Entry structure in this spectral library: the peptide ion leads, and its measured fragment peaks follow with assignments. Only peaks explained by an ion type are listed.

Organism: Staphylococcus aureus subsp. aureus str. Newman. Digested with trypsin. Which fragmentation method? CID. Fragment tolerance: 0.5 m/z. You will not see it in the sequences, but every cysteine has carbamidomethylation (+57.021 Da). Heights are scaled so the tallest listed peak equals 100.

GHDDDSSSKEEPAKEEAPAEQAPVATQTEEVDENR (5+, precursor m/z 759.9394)
533.32 24 y4
594.38 8 b11++
632.29 26 y5
696.30 12 b7-H2O
704.12 14 b20+++
714.33 8 b7
744.29 20 y6-NH3 or y13++
746.97 70 b21+++
770.61 100 b22+++
835.96 60 b24+++
859.72 60 b25+++
890.45 26 y7
891.48 14 y7 isotope
893.16 32 b26+++
907.23 32 b17++
991.47 30 y8
1055.85 31 b20++ or b30+++
1155.31 33 b22++
Chance of being right: 0.99

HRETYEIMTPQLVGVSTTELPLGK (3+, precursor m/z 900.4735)
414.25 15 y4
581.41 13 b9++
656.46 8 y6
693.93 16 b11++
750.54 44 b12++
757.42 8 y7
770.13 26 y15++
791.09 9 b13-H2O++
799.90 59 b13++
816.45 4 b6
828.69 30 b14++
858.66 10 y8
869.09 6 b15-H2O++
878.18 65 b15++
921.73 5 b16++
945.57 33 y9
946.57 8 y9 isotope
972.08 7 b17++
1022.50 6 b18++
1044.64 10 y10
1045.62 4 y10 isotope
1060.57 7 b8
1086.89 11 b19++
1101.62 43 y11
1102.77 15 y11 isotope
1143.86 100 b20++
1161.62 17 b9
1162.69 7 b9 isotope
1200.74 18 y12
1201.84 8 y12 isotope
1248.99 13 b22++
1539.01 9 y15
1539.98 5 y15 isotope
Chance of being right: 0.99